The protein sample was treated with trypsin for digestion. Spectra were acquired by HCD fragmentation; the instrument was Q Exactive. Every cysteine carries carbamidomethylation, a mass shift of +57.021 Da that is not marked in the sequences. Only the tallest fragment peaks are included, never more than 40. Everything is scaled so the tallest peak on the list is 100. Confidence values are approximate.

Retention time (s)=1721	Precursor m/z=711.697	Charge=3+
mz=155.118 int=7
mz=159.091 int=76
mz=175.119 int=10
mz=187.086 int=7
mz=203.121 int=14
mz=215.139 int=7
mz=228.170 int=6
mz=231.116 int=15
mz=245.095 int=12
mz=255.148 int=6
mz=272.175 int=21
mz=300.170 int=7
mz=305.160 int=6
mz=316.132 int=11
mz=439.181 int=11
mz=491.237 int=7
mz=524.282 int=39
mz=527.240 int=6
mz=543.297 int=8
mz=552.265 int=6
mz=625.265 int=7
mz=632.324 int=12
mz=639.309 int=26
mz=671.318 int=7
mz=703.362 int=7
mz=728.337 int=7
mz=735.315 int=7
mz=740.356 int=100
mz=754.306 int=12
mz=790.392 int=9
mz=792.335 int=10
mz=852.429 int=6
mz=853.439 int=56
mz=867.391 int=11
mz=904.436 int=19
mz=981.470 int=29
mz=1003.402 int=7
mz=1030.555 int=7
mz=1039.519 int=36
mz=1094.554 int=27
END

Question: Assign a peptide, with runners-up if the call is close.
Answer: KVPM(ox)APPDEIWITDTTFR, near certain, 99%

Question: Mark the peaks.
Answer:
  159.09 imm. W
  175.12 y1
  215.14 int IT
  228.17 b2
  245.10 int PM(ox)
  272.18 int IW-CO
  300.17 int IW
  305.16 y2-NH3
  316.13 int PM(ox)A
  439.18 int PPDE
  491.24 b9 2+
  524.28 y4
  543.30 b5
  552.27 int PPDEI
  625.27 int PM(ox)APPD
  632.32 y10-H2O 2+
  639.31 y5
  740.36 y6
  852.43 b8
  853.44 y7
  981.47 b9
  1030.56 b10-CH4SO
  1039.52 y8
  1094.55 b10

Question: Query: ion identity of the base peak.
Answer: You are looking at y6 at m/z 740.356, which corresponds to the last 6 residues (TDTTFR), charge 1+.